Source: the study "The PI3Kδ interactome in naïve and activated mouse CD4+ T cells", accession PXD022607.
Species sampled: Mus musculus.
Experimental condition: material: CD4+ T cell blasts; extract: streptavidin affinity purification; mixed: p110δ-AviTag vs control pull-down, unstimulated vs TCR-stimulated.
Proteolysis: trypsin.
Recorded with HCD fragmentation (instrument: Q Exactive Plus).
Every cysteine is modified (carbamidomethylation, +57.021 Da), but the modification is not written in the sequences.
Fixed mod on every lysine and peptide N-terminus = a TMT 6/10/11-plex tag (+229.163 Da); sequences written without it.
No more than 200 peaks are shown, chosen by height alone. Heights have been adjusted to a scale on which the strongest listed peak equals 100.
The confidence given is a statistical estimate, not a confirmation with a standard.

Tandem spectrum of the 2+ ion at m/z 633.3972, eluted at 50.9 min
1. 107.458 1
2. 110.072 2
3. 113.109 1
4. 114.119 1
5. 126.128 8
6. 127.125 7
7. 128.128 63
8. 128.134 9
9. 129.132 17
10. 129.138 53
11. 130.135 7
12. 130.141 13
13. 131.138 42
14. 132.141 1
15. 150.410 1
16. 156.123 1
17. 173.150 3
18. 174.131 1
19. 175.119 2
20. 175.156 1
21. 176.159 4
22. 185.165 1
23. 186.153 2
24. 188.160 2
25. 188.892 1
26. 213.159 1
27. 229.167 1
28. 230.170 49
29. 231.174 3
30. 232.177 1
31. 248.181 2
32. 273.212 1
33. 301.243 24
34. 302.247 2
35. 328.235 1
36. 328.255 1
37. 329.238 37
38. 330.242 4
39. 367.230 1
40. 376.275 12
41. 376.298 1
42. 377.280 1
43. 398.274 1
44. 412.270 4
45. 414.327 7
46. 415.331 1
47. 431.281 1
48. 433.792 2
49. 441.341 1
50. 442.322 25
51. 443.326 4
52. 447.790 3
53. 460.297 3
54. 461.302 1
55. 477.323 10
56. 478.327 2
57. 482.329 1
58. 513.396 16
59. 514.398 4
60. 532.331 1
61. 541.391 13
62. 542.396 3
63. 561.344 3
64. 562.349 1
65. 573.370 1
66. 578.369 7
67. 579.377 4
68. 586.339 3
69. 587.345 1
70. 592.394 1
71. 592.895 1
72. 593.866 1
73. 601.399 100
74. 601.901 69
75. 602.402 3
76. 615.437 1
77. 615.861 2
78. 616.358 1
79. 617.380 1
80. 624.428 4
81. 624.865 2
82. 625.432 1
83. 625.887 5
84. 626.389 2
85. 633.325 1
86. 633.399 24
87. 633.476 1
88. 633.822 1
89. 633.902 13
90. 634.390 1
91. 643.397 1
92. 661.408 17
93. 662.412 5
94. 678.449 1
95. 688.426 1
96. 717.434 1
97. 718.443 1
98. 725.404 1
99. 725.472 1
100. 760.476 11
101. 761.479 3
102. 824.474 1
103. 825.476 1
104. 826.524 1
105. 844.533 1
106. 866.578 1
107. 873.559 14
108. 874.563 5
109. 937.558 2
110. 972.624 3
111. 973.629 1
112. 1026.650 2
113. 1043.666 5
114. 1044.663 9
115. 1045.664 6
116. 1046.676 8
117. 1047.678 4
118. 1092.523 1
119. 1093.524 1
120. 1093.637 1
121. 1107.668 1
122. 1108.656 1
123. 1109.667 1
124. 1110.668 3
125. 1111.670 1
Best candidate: VIVM(+15.99)TTK
Probability correct: 0.99
Modifications: oxidation on M4 | Chemical formula: C51[13C]8H106N10[15N]2O15S | Theoretical neutral mass: 1264.7830 Da | Precursor error: -2.5 ppm | Matched intensity: 87% | Bond coverage: 6 of 6 | Protein: Tyrosine-protein phosphatase non-receptor type 11 (Ptpn11, P35235) | Position in protein: 352-358
Peak assignments: 126.13 tag reporter, 127.13 tag reporter, 128.13 tag reporter, 128.13 tag reporter, 129.13 tag reporter, 129.14 tag reporter, 130.14 tag reporter, 130.14 tag reporter, 131.14 tag reporter, 132.14 tag reporter iso1, 230.17 cleaved tag, 231.17 cleaved tag iso1, 232.18 cleaved tag iso2, 301.24 a(1)+, 302.25 a(1)+ iso1, 329.24 b(1)+, 330.24 b(1)+ iso1, 376.28 y(1)+, 377.28 y(1)+ iso1, 414.33 a(2)+, 415.33 a(2)+ iso1, 442.32 b(2)+, 443.33 b(2)+ iso1, 460.30 y(2)-NH3+, 461.30 y(2)-NH3+ iso1, 477.32 y(2)+, 478.33 y(2)+ iso1, 513.40 a(3)+, 514.40 a(3)+ iso1, 541.39 b(3)+, 542.40 b(3)+ iso1, 561.34 y(3)-NH3+, 562.35 y(3)-NH3+ iso1, 578.37 y(3)+, 579.38 y(3)+ iso1, 601.40 precursor-CH4SO++, 601.90 precursor-CH4SO++ iso1, 602.40 precursor-CH4SO++ iso2, 624.43 b(4)-CH4SO+, 625.43 b(4)-CH4SO+ iso1, 633.40 precursor++, 633.90 precursor++ iso1, 661.41 y(4)-CH4SO+, 662.41 y(4)-CH4SO+ iso1, 688.43 b(4)+, 725.40 y(4)+, 725.47 b(5)-CH4SO+, 760.48 y(5)-CH4SO+, 761.48 y(5)-CH4SO+ iso1, 824.47 y(5)+, 825.48 y(5)+ iso1, 826.52 b(6)-CH4SO+, 873.56 y(6)-CH4SO+, 874.56 y(6)-CH4SO+ iso1, 937.56 y(6)+